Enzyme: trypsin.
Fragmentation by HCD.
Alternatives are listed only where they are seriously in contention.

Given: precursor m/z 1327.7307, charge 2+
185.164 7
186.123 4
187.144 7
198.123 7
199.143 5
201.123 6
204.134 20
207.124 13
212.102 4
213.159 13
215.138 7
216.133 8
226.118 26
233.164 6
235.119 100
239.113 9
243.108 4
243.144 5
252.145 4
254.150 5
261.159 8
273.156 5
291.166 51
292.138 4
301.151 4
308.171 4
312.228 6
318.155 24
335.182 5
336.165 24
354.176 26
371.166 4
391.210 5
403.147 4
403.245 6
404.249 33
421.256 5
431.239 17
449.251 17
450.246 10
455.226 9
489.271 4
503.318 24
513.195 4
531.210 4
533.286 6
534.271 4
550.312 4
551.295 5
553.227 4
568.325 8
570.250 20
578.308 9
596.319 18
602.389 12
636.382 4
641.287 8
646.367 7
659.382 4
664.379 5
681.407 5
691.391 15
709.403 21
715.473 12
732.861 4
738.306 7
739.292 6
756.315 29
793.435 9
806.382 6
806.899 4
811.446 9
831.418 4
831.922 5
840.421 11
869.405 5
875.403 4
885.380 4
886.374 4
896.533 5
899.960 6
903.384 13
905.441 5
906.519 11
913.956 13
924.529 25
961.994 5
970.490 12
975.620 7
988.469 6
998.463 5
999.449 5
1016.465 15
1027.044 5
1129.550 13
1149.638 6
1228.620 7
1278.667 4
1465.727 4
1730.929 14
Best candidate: SKPHTIFLPQQTDADFILVVLSGK, 99%
Modified residues: none | Formula: C123H196N30O35 | Precursor error: -0.4 ppm | Intensity explained: 52% | Backbone bonds with an ion: 15 of 23 | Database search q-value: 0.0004 | Stretches of unproven order: S1-K2, P3-H4, P9-Q10, Q11-D15, G23-K24
Explained peaks:
186.123 y2-H2O
198.123 b2-H2O
204.134 y2
216.133 b2
273.156 y3-H2O
291.166 y3
312.228 internal-LVV
318.155 internal-PHT-H2O
336.165 internal-PHT
354.176 internal-PQQ
403.147 internal-TDAD
404.249 y4
449.251 internal-PHTI
450.246 b4
455.226 internal-PQQT
489.271 internal-DFIL
503.318 y5
533.286 b5-H2O
534.271 b5-NH3
551.295 b5
570.250 internal-PQQTD
596.319 internal-PHTIF
602.389 y6
636.382 a6
641.287 internal-PQQTDA
646.367 b6-H2O
664.379 b6
709.403 internal-PHTIFL
715.473 y7
793.435 b7-H2O
811.446 b7
831.418 b15-H2O(2+)
831.922 b15-H2O(2+) M+1
840.421 b15(2+)
896.533 a8
905.441 b16-NH3(2+)
906.519 b8-H2O
913.956 b16(2+)
924.529 b8
961.994 b17-NH3(2+)
970.490 b17(2+)
975.620 y9
1027.044 b18(2+)
1149.638 b10
1730.929 y16